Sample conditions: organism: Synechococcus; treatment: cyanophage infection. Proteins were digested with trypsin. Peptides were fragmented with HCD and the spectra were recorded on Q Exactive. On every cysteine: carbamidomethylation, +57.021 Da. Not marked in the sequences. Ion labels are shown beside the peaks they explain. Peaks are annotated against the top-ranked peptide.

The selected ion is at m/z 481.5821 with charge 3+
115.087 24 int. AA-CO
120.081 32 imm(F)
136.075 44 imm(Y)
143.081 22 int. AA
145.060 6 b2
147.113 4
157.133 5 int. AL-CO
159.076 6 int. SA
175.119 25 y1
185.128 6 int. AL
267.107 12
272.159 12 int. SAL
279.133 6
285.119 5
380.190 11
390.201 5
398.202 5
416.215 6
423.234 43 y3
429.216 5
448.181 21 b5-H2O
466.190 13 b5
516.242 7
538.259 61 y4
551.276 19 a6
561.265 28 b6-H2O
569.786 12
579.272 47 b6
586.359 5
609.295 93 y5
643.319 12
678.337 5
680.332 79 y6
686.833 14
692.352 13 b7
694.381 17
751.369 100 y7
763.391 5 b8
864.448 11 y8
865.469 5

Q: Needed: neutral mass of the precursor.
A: Neutral mass: 1441.724 Da; formula: (m/z − 1.00728) × 3.

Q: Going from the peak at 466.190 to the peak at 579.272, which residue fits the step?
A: Here the gap is 113.082, a match for leucine or isoleucine (L/I) with its residue mass of 113.084.

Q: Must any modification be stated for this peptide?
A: No modification to report.

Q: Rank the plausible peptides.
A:
  SGYSALIAAADTFR (99%)

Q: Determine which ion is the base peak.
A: At m/z 751.369: y7, corresponding to the last 7 residues (AAADTFR), charge 1+.

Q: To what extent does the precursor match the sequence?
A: m/z (calc) = 481.5807; error = +3.0 ppm.

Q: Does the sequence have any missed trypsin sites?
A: Missed sites: 0.

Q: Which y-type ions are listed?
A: y1, y3, y4, y5, y6, y7 and y8.